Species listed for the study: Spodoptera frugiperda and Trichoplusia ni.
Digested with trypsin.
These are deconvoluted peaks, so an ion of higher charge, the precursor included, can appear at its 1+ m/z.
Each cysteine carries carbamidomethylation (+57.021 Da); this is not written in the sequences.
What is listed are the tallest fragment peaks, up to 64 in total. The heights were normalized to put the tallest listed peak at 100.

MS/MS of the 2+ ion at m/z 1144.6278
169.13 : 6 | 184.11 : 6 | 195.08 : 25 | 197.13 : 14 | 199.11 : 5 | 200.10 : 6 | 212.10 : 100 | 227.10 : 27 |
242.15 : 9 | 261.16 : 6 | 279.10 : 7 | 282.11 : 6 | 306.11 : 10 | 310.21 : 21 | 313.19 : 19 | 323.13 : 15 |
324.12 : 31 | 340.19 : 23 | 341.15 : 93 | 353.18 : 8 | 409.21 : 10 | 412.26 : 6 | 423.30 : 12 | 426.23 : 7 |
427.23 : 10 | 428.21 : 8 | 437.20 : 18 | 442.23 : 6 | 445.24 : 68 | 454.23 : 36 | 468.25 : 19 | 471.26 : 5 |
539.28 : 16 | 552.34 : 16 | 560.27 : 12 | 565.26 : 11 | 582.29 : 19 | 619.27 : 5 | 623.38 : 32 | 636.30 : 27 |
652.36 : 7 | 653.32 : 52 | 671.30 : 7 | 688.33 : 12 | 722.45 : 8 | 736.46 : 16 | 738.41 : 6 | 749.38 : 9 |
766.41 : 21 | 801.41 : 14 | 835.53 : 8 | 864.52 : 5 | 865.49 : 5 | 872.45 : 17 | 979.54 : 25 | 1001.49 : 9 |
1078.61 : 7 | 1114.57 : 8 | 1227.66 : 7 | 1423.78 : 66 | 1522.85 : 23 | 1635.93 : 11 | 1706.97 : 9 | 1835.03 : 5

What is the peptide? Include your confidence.
NPEIQAIVPVLLEALQDPSNK
Probability correct: 0.99

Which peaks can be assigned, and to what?
212.10 b(2) | 341.15 b(3) | 445.24 y(4) | 1423.78 y(13) | 653.32 b(6) | 454.23 b(4) | 623.38 PVLLEA internal | 324.12 b(3)-NH3 | 227.10 PE internal | 636.30 b(6)-NH3 | 195.08 b(2)-NH3 | 340.19 PEI internal | 1522.85 y(14) | 766.41 b(7) | 310.21 IVP internal | 582.29 b(5) | 313.19 IQA internal | 468.25 PEIQ internal | 437.20 b(4)-NH3 | 872.45 y(8) | 552.34 PVLLE internal | 539.28 PEIQA internal | 323.13 b(3)-H2O | 801.41 y(7) | 197.13 VP internal | 688.33 y(6) | 560.27 y(5) | 423.30 PVLL internal | 565.26 b(5)-NH3 | 1635.93 y(15) | 427.23 y(4)-H2O | 1706.97 y(16) | 749.38 b(7)-NH3 | 1001.49 y(9) | 242.15 IQ internal | 428.21 y(4)-NH3 | 1114.57 y(10) | 671.30 y(6)-NH3 | 1227.66 y(11) | 652.36 PEIQAI internal | 200.10 QA internal | 261.16 y(2) | 184.11 a(2) | 412.26 QAIV internal | 738.41 a(7) | 169.13 VP-CO internal | 442.23 EIQA internal | 1835.03 y(17) | 199.11 PE-CO internal

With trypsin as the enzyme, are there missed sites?
Count: 0.

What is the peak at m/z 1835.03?
The signal at m/z 1835.03 corresponds to y(17), namely the last 17 residues (QAIVPVLLEALQDPSNK), charge 1+.